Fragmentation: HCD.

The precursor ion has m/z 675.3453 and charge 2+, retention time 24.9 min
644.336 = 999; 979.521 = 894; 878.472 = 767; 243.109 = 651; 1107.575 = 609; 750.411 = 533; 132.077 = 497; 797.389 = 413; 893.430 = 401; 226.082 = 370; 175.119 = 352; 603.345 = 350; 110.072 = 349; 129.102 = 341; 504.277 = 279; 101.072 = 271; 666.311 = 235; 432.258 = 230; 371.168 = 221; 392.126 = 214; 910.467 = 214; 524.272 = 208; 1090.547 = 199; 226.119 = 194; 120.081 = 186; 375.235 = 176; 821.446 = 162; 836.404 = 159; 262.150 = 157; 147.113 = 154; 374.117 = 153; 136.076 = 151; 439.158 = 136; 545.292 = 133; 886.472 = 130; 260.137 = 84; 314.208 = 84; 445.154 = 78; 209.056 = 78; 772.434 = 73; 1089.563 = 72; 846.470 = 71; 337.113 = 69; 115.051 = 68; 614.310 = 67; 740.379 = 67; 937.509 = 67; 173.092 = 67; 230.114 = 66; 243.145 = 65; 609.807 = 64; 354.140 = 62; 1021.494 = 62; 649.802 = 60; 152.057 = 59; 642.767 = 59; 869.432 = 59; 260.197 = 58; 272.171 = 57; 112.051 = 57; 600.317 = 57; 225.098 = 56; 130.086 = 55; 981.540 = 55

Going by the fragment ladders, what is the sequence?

The precursor appears at m/z 675.3453 with charge 2+; its neutral mass is 1348.676 Da.

The y-ion series, read from the C-terminus, with a start of 19.018 (water plus a proton):
y1 175.119: +156.101 = R
y2 262.150: +87.031 = S
y3 375.235: +113.085 = L/I
y4 504.277: +129.042 = E
y5 603.345: +99.068 = V
y6 750.411: +147.066 = F
y7 821.446: +71.035 = A
y8 878.472: +57.026 = G
y9 979.521: +101.049 = T
y10 1107.575: +128.054 = Q
The last y ion falls 242.11 short of MH+, which corresponds to possibly E + L/I, or N + Q

b ions: N-terminus first, starting mass one proton (1.007):
b2 243.109: +242.102 = possibly N + Q
b3 371.168: +128.059 = Q

Sequence with mass gaps: {242.102}QTGAFVELSR. Each L may be isoleucine.

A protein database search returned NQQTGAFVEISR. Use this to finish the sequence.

242.102: NQ, 242.102 by calculation
The peptide's calculated mass is 1348.674 Da.

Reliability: 99%
Fragment assignments: 101.07 [Q immonium], 120.08 [F immonium], 175.12 [y(1)], 225.10 [b(2)-H2O], 226.08 [b(2)-NH3], 230.11 [QT internal], 243.11 [b(2)], 262.15 [y(2)], 354.14 [b(3)-NH3], 371.17 [b(3)], 375.24 [y(3)], 504.28 [y(4)], 545.29 [y(10)-H2O 2+], 603.35 [y(5)], 609.81 [y(11)-NH3 2+], 750.41 [y(6)], 821.45 [y(7)], 878.47 [y(8)], 979.52 [y(9)], 1089.56 [y(10)-H2O], 1090.55 [y(10)-NH3], 1107.58 [y(10)]